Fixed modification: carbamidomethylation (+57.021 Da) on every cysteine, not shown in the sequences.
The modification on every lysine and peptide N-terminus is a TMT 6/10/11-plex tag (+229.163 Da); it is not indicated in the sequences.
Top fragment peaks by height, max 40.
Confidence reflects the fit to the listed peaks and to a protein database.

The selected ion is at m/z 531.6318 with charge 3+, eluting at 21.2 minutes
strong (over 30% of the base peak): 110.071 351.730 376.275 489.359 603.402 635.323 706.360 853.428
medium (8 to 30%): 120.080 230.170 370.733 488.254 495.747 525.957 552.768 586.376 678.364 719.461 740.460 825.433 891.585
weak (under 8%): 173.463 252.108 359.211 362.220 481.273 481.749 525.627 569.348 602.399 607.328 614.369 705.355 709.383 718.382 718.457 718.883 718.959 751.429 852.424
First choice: EEFAFHNLK (99%)
Mods: only the fixed ones | Monoisotopic mass: 1591.8764 Da | Protein match: Putative GTP binding protein (CTHT_0001700, G0RZ49)
Peaks accounted for:
110.071: H immonium
120.080: F immonium
230.170: whole tag
252.108: HN internal
359.211: b1
362.220: y4-NH3²⁺
370.733: y4²⁺
376.275: y1
488.254: b2
489.359: y2
495.747: b6²⁺
525.627: prec-H2O³⁺
525.957: prec-NH3³⁺
552.768: b7²⁺
586.376: y3-NH3
603.402: y3
607.328: a3
635.323: b3
678.364: a4
706.360: b4
740.460: y4
825.433: a5
853.428: b5

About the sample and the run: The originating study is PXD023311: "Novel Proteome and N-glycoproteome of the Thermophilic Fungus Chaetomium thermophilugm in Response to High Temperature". Sample species: Thermochaetoides thermophila. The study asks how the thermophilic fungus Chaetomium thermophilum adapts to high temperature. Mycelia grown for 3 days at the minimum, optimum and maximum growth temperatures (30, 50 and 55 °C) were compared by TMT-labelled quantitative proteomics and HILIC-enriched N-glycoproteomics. The protease used was trypsin. Instrument and fragmentation method: Q Exactive Plus, HCD.